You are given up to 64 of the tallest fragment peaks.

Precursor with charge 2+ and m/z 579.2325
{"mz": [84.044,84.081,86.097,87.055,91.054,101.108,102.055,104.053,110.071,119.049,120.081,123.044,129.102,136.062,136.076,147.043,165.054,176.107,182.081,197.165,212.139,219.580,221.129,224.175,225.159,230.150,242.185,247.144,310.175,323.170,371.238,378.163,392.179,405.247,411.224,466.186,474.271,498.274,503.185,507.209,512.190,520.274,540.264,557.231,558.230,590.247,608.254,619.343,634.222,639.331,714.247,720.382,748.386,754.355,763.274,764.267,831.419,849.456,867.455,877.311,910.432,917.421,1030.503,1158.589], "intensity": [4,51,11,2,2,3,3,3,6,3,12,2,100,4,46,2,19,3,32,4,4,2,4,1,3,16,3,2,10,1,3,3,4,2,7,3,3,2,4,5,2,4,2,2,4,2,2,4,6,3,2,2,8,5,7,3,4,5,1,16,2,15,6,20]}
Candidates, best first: {"YSDHMENVY": "99%"}
Modified residues: none; Elemental formula: C50H68N12O18S; Precursor error: +0.8 ppm; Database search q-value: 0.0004; Order taken from the database: Y1-H4
Ions assigned: imm. Y = 136.076 | y1 = 182.081 | b7 = 877.311 | b6 = 763.274 | imm. H = 110.071 | b5 = 634.222 | y4-17 = 507.209 | imm. E-18 = 84.044 | b4 = 503.185 | imm. E = 102.055 | imm. M = 104.053 | y3-17 = 378.163 | imm. N = 87.055 | internal HMEN = 512.190
Probable co-eluting peptide: KLYDVETKY, 2+, precursor 579.81. Ions: b2 = 242.185 | y2 = 310.175 | b3 = 405.247 | y3 = 411.224 | b4 = 520.274 | y4 = 540.264 | b5 = 619.343 | y5 = 639.331 | b6 = 748.386 | y6 = 754.355 | y7 = 917.421 | y8 = 1030.503

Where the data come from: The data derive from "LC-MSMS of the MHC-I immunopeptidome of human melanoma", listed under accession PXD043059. The analysed material came from Homo sapiens. Sample details: extract: MHC class I immunoprecipitated peptides. Keep in mind that nobody digested this sample with a protease before measuring it. These spectra were measured on orbitrap.